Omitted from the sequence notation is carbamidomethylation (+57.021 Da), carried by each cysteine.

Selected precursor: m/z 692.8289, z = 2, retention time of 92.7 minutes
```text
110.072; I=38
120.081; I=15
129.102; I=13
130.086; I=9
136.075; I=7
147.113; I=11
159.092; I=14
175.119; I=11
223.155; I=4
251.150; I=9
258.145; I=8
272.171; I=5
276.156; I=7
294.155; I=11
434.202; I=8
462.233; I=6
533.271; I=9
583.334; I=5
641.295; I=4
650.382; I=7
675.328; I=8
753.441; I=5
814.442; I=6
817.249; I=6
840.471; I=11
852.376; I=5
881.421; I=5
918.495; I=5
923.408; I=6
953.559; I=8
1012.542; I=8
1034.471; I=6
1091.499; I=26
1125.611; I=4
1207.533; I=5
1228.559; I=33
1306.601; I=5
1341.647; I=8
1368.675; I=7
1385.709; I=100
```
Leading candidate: [Carbamyl]-LHGSGDLEAWEK
ID confidence: 90%
Precursor mass error: +1.0 ppm
Bond coverage: 7 of 11
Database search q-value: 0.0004
Taxon: Rattus norvegicus
Residues the ladder does not order: S4-E8
Labelled peaks:
147.113 y1
276.156 y2
462.233 y3
533.271 y4
1034.471 y9
1091.499 y10
1228.559 y11
294.155 b2
852.376 b8
923.408 b9
130.086 y1-NH3
258.145 y2-H2O
129.102 a1
110.072 H immonium
159.092 W immonium

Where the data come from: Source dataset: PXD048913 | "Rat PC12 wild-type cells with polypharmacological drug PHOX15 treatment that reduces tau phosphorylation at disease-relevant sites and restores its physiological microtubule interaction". Organism of origin: Rattus norvegicus. The peptides come from proteins digested with trypsin. Instrument for these spectra: Q Exactive.